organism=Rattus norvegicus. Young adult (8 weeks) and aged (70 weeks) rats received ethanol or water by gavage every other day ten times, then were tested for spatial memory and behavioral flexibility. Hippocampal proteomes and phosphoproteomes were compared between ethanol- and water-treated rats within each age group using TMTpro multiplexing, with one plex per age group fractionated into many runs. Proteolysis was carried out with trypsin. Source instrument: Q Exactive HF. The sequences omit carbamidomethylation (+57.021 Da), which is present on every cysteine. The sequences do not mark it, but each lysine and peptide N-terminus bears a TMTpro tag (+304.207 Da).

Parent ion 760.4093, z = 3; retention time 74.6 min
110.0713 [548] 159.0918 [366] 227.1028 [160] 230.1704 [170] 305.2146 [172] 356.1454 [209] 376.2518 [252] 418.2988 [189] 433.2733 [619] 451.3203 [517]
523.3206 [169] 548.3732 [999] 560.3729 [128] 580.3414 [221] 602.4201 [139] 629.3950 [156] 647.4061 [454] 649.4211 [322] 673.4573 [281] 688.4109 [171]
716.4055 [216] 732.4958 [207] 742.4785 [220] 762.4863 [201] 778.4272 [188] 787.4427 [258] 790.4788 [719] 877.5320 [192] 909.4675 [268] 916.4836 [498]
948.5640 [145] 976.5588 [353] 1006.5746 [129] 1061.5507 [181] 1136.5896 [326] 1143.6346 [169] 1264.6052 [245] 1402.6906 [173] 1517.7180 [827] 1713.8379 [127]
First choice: AFGPLWCHEDITPK [very strong]
PTMs: only the fixed ones; Chemical formula: C93[13C]14H161N21[15N]4O27S; Precursor mass error: -0.2 ppm; Matched intensity: 58%; Residues whose order the peaks leave open: P4-L5
Fragment matches:
110.0713 [548](imm(H)) 159.0918 [366](imm(W)) 227.1028 [160](?) 230.1704 [170](?) 305.2146 [172](tag ion) 356.1454 [209](?) 376.2518 [252](b1) 418.2988 [189](?) 433.2733 [619](?) 451.3203 [517](y1)
523.3206 [169](b2) 548.3732 [999](y2) 560.3729 [128](?) 580.3414 [221](b3) 602.4201 [139](?) 629.3950 [156](?) 647.4061 [454](?) 649.4211 [322](y3) 673.4573 [281](?) 688.4109 [171](?)
716.4055 [216](?) 732.4958 [207](?) 742.4785 [220](?) 762.4863 [201](a5) 778.4272 [188](?) 787.4427 [258](?) 790.4788 [719](b5) 877.5320 [192](y5) 909.4675 [268](?) 916.4836 [498](?)
948.5640 [145](a6) 976.5588 [353](b6) 1006.5746 [129](y6) 1061.5507 [181](?) 1136.5896 [326](b7) 1143.6346 [169](y7) 1264.6052 [245](?) 1402.6906 [173](b9) 1517.7180 [827](b10) 1713.8379 [127](b12-18)